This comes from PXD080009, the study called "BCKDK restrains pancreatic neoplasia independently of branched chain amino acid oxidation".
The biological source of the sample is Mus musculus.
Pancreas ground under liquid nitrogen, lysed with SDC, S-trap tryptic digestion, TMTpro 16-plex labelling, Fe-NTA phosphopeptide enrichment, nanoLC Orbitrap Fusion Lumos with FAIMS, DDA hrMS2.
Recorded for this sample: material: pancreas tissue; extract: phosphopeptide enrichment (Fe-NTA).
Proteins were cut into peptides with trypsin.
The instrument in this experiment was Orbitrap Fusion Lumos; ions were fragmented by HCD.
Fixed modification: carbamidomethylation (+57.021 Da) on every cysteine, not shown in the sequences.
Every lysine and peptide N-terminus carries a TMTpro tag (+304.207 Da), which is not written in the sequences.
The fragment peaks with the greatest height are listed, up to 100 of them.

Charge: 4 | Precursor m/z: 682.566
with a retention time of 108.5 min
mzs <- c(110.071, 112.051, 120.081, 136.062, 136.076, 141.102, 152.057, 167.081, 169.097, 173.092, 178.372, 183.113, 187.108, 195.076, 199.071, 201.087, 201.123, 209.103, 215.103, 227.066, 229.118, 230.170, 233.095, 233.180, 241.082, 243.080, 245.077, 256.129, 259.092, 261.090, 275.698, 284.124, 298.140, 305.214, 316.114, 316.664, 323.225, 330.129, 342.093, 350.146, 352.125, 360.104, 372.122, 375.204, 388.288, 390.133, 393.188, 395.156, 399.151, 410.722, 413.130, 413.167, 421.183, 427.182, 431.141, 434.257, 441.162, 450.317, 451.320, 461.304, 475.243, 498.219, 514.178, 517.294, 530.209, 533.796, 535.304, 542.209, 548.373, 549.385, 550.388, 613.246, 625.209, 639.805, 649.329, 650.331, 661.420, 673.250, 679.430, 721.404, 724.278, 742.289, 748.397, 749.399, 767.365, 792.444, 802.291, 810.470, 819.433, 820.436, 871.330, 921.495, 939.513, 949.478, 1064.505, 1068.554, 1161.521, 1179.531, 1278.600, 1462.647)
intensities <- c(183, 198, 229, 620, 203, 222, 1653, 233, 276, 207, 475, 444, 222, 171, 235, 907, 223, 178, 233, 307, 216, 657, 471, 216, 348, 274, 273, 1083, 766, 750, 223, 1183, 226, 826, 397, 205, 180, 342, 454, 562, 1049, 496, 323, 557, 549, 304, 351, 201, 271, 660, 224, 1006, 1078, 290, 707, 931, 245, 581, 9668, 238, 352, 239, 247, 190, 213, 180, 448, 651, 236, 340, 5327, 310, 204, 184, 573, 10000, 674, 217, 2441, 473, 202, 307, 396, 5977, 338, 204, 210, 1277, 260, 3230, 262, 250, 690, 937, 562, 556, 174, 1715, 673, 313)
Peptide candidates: {"ETDVAEDDVDS(ph)VEEMEVK": 0.99}
Explained intensity: 71%; Cleavages seen: 15 of 17; Precursor neutral mass: 2726.235 Da
Labelled peaks: b3 650.331, y1 451.320, b4 749.399, y2 550.388, b5 820.436, y3 679.430, b8 1179.531, y4 810.470, b6 949.478, b1 434.257, int AE 201.087, cleaved tag 305.214, int EE 259.092, int EM 261.090, int AEDD 431.141, y5 939.513, y3-H2O 661.420, b9 1278.600, b7 1064.505, y6 1068.554, int EDD 360.104, a4 721.404, int EM-CO 233.095, int EDD-H2O 342.093, b2 535.304, int AED 316.114, int EE-H2O 241.082, int DDV 330.129, int EEM-H2O 372.122, b11-H3PO4 1462.647, int ED-H2O 227.066, int EEM 390.133, int EM-H2O 243.080, int ED 245.077, y5-H2O 921.495, int DV 215.103, y2^2 275.698, int VE-CO 201.123, int DV-CO 187.108, int VE 229.118, int AE-CO 173.092, a5 792.444, b2-H2O 517.294, b8-H2O 1161.521